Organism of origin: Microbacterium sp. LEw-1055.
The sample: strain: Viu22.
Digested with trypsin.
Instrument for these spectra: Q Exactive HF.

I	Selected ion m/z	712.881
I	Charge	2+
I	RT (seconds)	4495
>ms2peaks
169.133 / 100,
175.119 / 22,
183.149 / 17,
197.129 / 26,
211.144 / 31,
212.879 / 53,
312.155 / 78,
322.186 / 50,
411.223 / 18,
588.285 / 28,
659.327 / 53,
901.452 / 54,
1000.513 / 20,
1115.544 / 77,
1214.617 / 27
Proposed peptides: {"IPVDVELAHEFR": 0.99}
Elemental formula: C65H101N17O19; Theoretical neutral mass: 1423.7460 Da; Explained intensity: 92%; Bond coverage: 8 of 11; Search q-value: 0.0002; Residues the ladder does not order: I1-P2, E6-L7, H9-E10
Ion assignments: 169.133 int PV-CO, 175.119 y1, 183.149 a2, 197.129 int PV, 211.144 b2, 312.155 int PVD, 322.186 y2, 411.223 int PVDV, 588.285 y4, 659.327 y5, 901.452 y7, 1000.513 y8, 1115.544 y9, 1214.617 y10